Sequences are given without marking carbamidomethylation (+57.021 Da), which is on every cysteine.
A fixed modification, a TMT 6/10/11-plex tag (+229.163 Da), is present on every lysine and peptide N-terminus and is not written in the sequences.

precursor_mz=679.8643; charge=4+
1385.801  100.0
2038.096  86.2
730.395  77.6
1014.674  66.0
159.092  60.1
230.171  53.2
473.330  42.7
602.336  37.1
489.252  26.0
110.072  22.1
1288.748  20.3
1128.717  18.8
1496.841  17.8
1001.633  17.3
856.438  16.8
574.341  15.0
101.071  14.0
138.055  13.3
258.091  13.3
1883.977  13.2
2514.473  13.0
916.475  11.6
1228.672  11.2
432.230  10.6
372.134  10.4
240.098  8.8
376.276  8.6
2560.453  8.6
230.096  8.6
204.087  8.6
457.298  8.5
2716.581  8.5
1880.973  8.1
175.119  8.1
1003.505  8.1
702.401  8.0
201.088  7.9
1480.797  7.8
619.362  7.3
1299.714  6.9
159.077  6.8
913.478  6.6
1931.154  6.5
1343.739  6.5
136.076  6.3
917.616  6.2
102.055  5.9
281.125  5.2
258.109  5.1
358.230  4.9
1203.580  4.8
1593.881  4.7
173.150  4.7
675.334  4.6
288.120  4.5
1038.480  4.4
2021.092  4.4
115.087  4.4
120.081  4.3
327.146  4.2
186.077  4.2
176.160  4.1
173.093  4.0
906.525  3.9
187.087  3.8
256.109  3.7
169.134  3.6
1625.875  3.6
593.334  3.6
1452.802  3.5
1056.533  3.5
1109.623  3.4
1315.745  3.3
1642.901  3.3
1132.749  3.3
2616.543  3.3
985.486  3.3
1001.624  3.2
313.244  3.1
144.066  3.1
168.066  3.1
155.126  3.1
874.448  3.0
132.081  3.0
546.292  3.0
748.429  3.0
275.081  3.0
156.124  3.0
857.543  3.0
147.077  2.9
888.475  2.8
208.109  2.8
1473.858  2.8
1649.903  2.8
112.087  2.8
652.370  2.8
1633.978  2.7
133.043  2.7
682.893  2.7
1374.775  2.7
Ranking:
  SDGLQWSAEQPCNPSKPK | 99%
Modifications: only the fixed ones
Chemical formula: C110[13C]12H193N28[15N]3O36S
Calculated monoisotopic mass: 2715.4259 Da
Backbone bonds with an ion: 15 of 17
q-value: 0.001
Neutral mass: 2715.428 Da
What each peak is: y1 = 376.28, y2 = 473.33, y4 = 917.62, y5 = 1014.67, y6 = 1128.72, y7 = 1288.75, y8 = 1385.80, y10 = 1642.90, b2 = 432.23, b3 = 489.25, b4 = 602.34, b5 = 730.40, b6 = 916.48, b7 = 1003.51, b9 = 1203.58, y9-NH3 = 1496.84, y9-H2O(2+) = 748.43, y10-NH3 = 1625.88, b8-H2O = 1056.53, a4 = 574.34, a5 = 702.40, a6 = 888.48, internal SA = 159.08, internal AE-CO = 173.09, internal AE = 201.09, internal PC-CO = 230.10, internal EQ-H2O = 240.10, internal PC = 258.09, internal EQ = 258.11, internal CN = 275.08, internal SAE = 288.12, internal PCN = 372.13, internal PCNPSK = 913.48, imm Q = 101.07, imm E = 102.06, imm C(cam) = 133.04, imm W = 159.09, cleaved tag = 230.17

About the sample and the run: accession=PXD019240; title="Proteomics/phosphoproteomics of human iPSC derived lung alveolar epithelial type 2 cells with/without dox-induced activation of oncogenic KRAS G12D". Sample origin: Homo sapiens. Sample details: strain: iPSC line with NKX2-1 GFP and SFTPC tdTomato reporters; material: iPSC-derived alveolar epithelial type 2 cells; genotype: doxycycline-inducible KRAS G12D in AAVS1; extract: whole proteome; tmt mix: doxycycline vs vehicle. Cleaved with trypsin. Measurements were performed with Q Exactive HF-X as the instrument. The peak lists were processed by MaxQuant, which moves fragments of known charge to their 1+ m/z.